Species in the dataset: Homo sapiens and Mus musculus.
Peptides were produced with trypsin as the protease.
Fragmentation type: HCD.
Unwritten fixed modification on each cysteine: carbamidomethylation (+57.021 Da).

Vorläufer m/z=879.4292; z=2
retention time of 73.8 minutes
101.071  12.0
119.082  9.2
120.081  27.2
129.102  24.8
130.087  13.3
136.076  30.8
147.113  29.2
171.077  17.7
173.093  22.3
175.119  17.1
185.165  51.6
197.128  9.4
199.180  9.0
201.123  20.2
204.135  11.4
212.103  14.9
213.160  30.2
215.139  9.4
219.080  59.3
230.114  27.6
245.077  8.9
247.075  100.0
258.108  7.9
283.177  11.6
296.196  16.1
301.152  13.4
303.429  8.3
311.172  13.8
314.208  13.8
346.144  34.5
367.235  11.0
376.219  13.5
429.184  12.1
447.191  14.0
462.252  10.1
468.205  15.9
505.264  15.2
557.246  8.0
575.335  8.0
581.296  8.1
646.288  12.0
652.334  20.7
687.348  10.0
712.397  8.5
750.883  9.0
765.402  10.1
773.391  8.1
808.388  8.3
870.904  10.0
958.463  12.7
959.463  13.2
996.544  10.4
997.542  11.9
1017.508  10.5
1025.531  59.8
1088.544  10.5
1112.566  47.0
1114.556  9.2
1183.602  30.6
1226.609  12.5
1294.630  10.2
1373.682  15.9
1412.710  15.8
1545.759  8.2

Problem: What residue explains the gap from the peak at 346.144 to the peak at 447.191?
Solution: The observed gap, 101.047, agrees with the residue mass of threonine (T), 101.048.

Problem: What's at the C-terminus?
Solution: K, that is, lysine.

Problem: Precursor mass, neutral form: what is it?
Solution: Taking the proton mass 1.00728 off the m/z and then multiplying by 2 gives 1756.844 Da.

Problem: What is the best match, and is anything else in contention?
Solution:
#1 DMVTQASPYLFEATGK: 0.99

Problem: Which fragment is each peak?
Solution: [(101.07, "imm(Q)"), (120.08, "imm(F)"), (129.10, "y1-H2O"), (130.09, "y1-NH3"), (136.08, "imm(Y)"), (147.11, "y1"), (173.09, "AT internal"), (201.12, "VT internal"), (204.14, "y2"), (212.10, "TQ-H2O internal"), (219.08, "a2"), (230.11, "TQ internal"), (247.08, "b2"), (301.15, "TQA internal"), (346.14, "b3"), (376.22, "y4"), (429.18, "b4-H2O"), (447.19, "b4"), (505.26, "y5"), (646.29, "b6"), (652.33, "y6"), (870.90, "p-NH3++"), (1025.53, "y9"), (1112.57, "y10"), (1183.60, "y11"), (1294.63, "y12-NH3"), (1412.71, "y13")]

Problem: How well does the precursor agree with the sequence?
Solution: Against the calculated m/z of 879.4244, the error is +5.5 ppm.